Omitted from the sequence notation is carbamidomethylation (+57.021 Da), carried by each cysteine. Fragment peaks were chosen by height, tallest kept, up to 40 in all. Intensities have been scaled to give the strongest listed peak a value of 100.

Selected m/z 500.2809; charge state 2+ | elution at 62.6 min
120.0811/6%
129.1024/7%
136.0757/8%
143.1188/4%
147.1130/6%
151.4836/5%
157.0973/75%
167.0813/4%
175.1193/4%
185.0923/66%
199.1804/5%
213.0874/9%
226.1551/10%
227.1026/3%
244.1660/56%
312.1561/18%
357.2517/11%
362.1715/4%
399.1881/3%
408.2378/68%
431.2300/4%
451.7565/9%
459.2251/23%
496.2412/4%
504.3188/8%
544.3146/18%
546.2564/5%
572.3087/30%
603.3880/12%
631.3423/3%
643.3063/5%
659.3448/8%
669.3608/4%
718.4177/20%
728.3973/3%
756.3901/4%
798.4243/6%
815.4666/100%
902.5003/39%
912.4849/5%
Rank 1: PSPDVFLPK
Confidence: 99%
Explained intensity: 88% | Bond coverage: 8 of 8 | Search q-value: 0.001 | From protein: Plasma membrane calcium-transporting ATPase 4 (ATP2B4, P23634) | Location: 491-499 | Neutral mass: 998.547 Da
What each peak is: y1+ at 147.1130; y2+ at 244.1660; y3+ at 357.2517; y4+ at 504.3188; y5+ at 603.3880; y6+ at 718.4177; y7+ at 815.4666; y7++ at 408.2378; y8+ at 902.5003; y8++ at 451.7565; b2+ at 185.0923; b5+ at 496.2412; b6+ at 643.3063; b7+ at 756.3901; y1-H2O+ at 129.1024; y2-H2O+ at 226.1551; b2-H2O+ at 167.0813; a2+ at 157.0973; a7+ at 728.3973; int. PD at 213.0874; int. PDV at 312.1561; int. DVF at 362.1715; int. SPDV at 399.1881; int. PDVF at 459.2251; int. PDVFL at 572.3087; int. PDVFLP at 669.3608; immonium F at 120.0811

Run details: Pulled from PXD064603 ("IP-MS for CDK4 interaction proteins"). Derived from Homo sapiens. Cleaved with trypsin. How were the spectra acquired? On Orbitrap Fusion Lumos, using HCD.